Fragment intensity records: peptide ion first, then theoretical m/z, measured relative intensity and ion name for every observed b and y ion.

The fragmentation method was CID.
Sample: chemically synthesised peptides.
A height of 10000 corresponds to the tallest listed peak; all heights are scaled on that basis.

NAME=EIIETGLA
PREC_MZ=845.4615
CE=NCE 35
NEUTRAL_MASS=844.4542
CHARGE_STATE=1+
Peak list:
356.2180(100) b3
361.2082(300) y4
485.2606(800) b4
490.2508(800) y5
586.3083(1000) b5
603.3348(600) y6
643.3297(2800) b6
756.4138(10000) b7

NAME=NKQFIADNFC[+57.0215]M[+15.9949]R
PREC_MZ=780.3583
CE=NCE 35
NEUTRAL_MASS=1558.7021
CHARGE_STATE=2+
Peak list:
243.1452(975) b2
371.2037(1951) b3
482.1850(975) y3
518.2722(1464) b4
629.2534(975) y4
631.3562(3416) b5
659.2894(244) y10++
702.3933(1708) b6
723.3369(1464) y11++
743.2963(7319) y5
817.4203(4634) b7
858.3233(4390) y6
929.3604(10000) y7
931.4632(732) b8
1042.4445(5122) y8
1078.5316(975) b9
1189.5128(7075) y9
1317.5714(4146) y10
1385.5977(488) b11

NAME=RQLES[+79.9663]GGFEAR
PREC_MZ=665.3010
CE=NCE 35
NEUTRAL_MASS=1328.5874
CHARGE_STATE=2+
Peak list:
246.1561(8398) y2
285.1670(1600) b2
290.1479(100) y5++
375.1987(3601) y3
376.1604(1801) b6++
398.2510(1000) b3
402.1578(100) y7++
478.2053(500) b8++
522.2671(600) y4
523.2211(400) y9++
527.2936(4199) b4
579.2885(3000) y5
587.2504(1600) y10++
636.3100(10000) y6
694.2920(500) b5
803.3083(1600) y7
808.3349(500) b7
932.3510(200) y8
955.4033(2900) b8
1045.4351(900) y9
1084.4459(4099) b9
1155.4830(1500) b10

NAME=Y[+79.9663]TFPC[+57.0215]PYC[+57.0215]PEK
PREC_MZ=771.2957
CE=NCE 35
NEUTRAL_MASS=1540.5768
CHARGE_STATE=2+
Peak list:
276.1554(100) y2
345.0846(500) b2
348.6547(100) y5++
373.2082(1000) y3
477.1964(200) y7++
492.1530(500) b3
525.7228(2000) y8++
533.2388(900) y4
589.2058(200) b4
599.2570(5400) y9++
649.7808(200) y10++
696.3021(300) y5
749.2365(2000) b5
793.3549(3101) y6
846.2892(100) b6
953.3856(600) y7
1009.3525(700) b7
1050.4384(10000) y8
1169.3832(1500) b8
1197.5067(500) y9
1266.4359(100) b9
1395.4785(300) b10

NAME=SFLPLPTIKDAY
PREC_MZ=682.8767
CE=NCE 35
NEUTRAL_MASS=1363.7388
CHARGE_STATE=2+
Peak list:
235.1077(1500) b2
253.1183(100) y2
348.1918(1700) b3
404.2160(500) y7++
445.2445(300) b4
460.7580(100) y8++
496.2402(1000) y4
509.2844(7100) y9++
556.8212(500) b10++
558.3286(1801) b5
565.8264(5098) y10++
592.3397(2800) b11++
609.3243(300) y5
655.3813(200) b6
710.3719(100) y6
756.4291(100) b7
807.4247(6499) y7
869.5131(800) b8
920.5088(400) y8
997.6081(100) b9
1017.5615(10000) y9
1112.6350(400) b10
1130.6456(500) y10
1183.6721(2200) b11

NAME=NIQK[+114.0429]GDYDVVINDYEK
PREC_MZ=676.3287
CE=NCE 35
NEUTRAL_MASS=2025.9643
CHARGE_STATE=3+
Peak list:
228.1343(1100) b2
276.1554(600) y2
299.6690(200) b4++
328.1797(200) b5++
334.6479(100) y5++
356.1928(1300) b3
385.6932(300) b6++
391.1900(1000) y6++
439.2187(700) y3
440.7242(1300) y7++
467.2249(200) b7++
490.2584(500) y8++
524.7383(1200) b8++
547.7719(900) y9++
554.2457(1600) y4
574.2725(9199) b9++
598.3307(1200) b4
623.8068(7402) b10++
629.3035(4600) y10++
655.3522(2100) b5
668.2886(5098) y5
680.3488(300) b11++
686.8170(300) y11++
715.3277(1200) y12++
737.3702(1000) b12++
770.3792(1200) b6
781.3727(10000) y6
794.8837(1400) b13++
836.3967(2000) y13++
876.4154(1400) b14++
880.4411(6802) y7
900.4260(8198) y14++
933.4424(600) b7
940.9367(2600) b15++
956.9680(400) y15++
979.5095(1000) y8
1048.4694(600) b8
1094.5364(200) y9
1147.5378(1400) b9
1246.6062(700) b10